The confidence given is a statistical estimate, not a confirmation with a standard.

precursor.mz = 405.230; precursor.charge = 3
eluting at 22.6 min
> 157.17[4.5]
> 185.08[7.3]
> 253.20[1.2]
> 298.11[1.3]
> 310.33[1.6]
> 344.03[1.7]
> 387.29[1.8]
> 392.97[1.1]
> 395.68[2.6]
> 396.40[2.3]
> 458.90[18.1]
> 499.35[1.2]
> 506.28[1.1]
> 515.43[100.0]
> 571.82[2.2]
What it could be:
#1 ALLVDKDQSPK [0.90]
PTMs: none
Chemical formula: C53H92N14O18
Explained intensity: 86%
Cleavages seen: 3 of 10
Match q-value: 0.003
Neutral mass: 1212.668 Da
What each peak is: 185.08 [b2+]; 458.90 [y8++]; 515.43 [y9++]; 571.82 [y10++]

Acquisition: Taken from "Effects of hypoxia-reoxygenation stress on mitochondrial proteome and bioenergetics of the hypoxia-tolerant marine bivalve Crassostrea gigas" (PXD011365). This one is from Magallana gigas. Sample conditions: material: gill mitochondria. Protein cleavage by trypsin. How were the ions fragmented? By CID. The fragment scans are low resolution (about ±0.5 m/z).